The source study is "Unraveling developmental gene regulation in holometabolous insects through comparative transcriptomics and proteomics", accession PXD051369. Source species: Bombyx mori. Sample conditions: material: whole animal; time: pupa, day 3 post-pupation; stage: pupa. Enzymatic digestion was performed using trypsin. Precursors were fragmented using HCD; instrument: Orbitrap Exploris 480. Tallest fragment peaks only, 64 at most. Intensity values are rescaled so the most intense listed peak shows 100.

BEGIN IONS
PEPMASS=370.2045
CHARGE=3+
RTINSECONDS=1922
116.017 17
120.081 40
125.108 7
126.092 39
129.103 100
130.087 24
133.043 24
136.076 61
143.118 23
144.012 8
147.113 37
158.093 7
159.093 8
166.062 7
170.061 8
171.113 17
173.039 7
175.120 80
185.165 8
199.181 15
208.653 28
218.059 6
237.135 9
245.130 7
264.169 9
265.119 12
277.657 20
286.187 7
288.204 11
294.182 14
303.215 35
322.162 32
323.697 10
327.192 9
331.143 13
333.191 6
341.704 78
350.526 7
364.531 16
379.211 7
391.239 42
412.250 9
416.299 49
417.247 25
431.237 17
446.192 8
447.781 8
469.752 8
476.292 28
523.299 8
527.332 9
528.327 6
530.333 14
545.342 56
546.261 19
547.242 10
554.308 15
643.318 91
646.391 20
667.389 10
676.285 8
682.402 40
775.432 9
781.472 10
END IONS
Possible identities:
1. [+42.0106]-KYETELKR - 0.90
Chemical formula: C49H81N13O16; Theoretical neutral mass: 1107.5924 Da; Share of listed intensity explained: 36%; Bonds covered: 7 of 7; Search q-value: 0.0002; Source protein: Chemosensory protein 5 (692615, Q3LBA3); Position in protein: 115-122; Protein's organism: Bombyx mori; Measured neutral mass: 1107.592 Da; Residues the ladder does not order: none
Ion assignments: Imm-Y at 136.076; a1 at 143.118; y1-NH3 at 158.093; b1 at 171.113; y1 at 175.120; y3 2+ at 208.653; y4-H2O 2+ at 264.169; y2-NH3 at 286.187; y2 at 303.215; y5 2+ at 323.697; parent-NH3 3+ at 364.531; y6-H2O 2+ at 379.211; y3 at 416.299; b3-NH3 at 446.192; y7 2+ at 469.752; y4-H2O at 527.332; y4 at 545.342; b4-H2O at 546.261; b4-NH3 at 547.242; y5 at 646.391; b5-NH3 at 676.285; y6 at 775.432